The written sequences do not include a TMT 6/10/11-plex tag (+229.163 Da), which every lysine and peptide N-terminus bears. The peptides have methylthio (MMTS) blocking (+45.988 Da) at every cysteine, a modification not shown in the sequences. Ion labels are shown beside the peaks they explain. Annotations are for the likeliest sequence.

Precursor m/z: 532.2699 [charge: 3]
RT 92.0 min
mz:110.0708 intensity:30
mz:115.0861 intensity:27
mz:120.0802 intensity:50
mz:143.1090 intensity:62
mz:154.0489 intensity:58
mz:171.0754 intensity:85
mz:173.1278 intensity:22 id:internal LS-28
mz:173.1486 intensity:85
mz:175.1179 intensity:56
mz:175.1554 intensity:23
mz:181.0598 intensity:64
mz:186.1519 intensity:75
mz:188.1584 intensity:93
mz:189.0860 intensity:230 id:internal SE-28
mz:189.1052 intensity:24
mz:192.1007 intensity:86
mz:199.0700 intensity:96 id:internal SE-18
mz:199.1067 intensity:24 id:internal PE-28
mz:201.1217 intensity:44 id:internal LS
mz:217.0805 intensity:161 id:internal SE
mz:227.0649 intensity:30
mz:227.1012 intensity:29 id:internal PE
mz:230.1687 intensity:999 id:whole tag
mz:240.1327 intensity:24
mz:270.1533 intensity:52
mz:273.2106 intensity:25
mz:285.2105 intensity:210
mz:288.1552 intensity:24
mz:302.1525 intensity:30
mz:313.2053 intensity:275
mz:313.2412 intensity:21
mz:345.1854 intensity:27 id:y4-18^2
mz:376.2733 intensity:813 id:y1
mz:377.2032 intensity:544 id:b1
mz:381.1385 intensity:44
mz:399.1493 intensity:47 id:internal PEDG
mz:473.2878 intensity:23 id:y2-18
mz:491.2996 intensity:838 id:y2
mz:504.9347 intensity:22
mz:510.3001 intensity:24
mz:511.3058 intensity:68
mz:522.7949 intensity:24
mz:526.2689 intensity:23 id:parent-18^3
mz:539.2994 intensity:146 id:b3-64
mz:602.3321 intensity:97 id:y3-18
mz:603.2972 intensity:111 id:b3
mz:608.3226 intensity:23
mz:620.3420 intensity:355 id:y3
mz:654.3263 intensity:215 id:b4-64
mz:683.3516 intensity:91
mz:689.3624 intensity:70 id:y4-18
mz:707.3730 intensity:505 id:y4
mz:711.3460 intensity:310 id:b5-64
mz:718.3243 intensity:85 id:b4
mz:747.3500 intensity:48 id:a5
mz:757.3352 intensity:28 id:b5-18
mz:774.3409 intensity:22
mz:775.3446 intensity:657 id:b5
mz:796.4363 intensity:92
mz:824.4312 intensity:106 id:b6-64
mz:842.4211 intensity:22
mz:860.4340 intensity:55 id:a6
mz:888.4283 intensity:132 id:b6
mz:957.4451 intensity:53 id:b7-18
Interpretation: M[Oxidation]PEDGLSEDK
Reliability: 99%
Mods: oxidation on M1 | Theoretical neutral mass: 1593.7962 Da | Matched intensity: 78% | Residues whose order the peaks leave open: P2-E3

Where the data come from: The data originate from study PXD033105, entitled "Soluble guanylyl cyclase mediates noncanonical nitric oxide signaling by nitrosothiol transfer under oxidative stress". Species in the dataset: Mus musculus and Rattus norvegicus. Protein digestion was performed with trypsin. Measured on Q Exactive HF.